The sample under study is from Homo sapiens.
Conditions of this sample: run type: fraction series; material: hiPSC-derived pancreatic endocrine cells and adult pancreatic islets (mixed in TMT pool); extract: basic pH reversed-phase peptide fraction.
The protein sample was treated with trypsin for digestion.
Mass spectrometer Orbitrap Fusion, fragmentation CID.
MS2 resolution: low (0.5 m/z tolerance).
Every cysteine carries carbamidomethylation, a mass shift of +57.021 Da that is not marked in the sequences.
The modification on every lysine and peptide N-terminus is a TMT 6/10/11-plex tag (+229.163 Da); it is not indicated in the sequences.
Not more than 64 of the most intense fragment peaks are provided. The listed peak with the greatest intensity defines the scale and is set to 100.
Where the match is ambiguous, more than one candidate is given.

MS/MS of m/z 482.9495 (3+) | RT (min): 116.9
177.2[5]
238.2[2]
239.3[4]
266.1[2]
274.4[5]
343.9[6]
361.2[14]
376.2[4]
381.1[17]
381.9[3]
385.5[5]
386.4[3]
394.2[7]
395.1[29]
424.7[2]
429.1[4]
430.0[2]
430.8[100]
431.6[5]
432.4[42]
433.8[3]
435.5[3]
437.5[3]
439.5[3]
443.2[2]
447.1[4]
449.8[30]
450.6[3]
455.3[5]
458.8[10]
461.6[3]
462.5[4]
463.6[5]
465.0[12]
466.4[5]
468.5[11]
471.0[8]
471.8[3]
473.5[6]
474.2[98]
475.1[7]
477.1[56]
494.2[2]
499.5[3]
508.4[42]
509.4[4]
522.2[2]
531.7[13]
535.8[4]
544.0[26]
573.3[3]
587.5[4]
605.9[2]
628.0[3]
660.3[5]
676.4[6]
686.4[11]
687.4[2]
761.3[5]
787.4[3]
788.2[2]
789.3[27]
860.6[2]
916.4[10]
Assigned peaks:
- y2 +VR, 274.4
- y3 +S, 361.2
- y4 +A, 432.4
- y6 +EV, 660.3
- y7²⁺ +T, 381.1
- b3 +TEL, 573.3
- b4 +L, 686.4
- b5 +T, 787.4
- b6 +E, 916.4
- b6²⁺, 458.8
- b7²⁺ +V, 508.4
- b8²⁺ +A, 544.0
- b6-H2O²⁺, 449.8
- parent-H2O³⁺, 477.1
- b4 M+1, 687.4
Proposed sequence: TELLTEVASVR
Certainty: 99%
Other possibilities: -
Modifications: only the fixed ones
Chemical formula: C60[13C]4H112N15[15N]O21
Calculated monoisotopic mass: 1445.8292 Da
Error: -1.8 ppm
Share of listed intensity explained: 38%
Cleavages seen: 7 of 10
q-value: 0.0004
Organism: Homo sapiens
Neutral mass: 1445.827 Da